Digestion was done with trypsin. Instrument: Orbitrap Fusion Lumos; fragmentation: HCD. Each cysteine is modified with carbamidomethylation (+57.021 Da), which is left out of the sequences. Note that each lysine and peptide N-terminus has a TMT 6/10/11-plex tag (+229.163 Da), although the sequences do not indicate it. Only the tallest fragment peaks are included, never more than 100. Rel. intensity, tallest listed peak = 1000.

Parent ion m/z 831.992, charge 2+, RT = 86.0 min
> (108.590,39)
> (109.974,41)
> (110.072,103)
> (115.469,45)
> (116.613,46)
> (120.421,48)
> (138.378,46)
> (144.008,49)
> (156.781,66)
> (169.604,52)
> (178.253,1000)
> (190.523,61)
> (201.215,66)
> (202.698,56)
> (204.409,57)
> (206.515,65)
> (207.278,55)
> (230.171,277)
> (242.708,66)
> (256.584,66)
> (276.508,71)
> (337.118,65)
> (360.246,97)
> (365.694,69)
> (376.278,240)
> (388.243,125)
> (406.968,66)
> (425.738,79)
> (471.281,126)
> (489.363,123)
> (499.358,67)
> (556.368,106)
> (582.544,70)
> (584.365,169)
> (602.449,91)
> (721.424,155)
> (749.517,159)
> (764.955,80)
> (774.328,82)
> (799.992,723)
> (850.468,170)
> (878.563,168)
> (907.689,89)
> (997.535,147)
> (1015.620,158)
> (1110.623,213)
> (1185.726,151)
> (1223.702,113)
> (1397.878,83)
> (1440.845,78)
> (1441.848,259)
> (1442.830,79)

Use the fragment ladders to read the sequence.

Converting the precursor at m/z 831.992 (2+) to neutral mass gives 1661.969 Da.

For the y series, read from the C-terminus and start from water plus a proton (19.018):
y1 376.278: +357.260 = K(+229.16)
y2 489.363: +113.085 = L/I
y3 602.449: +113.086 = L/I
y4 749.517: +147.068 = F
y5 878.563: +129.046 = E
y6 1015.620: +137.057 = H
Between the last y ion and the whole peptide (MH+): 647.36 = an open gap

The steps fix <647.36>HEFLLK, where a mass stands for residues that they leave open. L stands for leucine or isoleucine, which have the same mass.

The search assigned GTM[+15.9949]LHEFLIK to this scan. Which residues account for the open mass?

647.36 Da is [+229.1629]-GTM[+15.9949]L, whose residues add up to 647.352.
Calculated mass 1661.958 Da; observed 1661.969 Da.

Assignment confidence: secure, 99%
Peak assignments:
110.072	imm. H
230.171	intact tag
360.246	a2
376.278	y1
388.243	b2
471.281	b3-CH4SO
489.363	y2
584.365	b4-CH4SO
602.449	y3
721.424	b5-CH4SO
749.517	y4
799.992	prec-CH4SO 2+
850.468	b6-CH4SO
878.563	y5
997.535	b7-CH4SO
1015.620	y6
1110.623	b8-CH4SO
1223.702	b9-CH4SO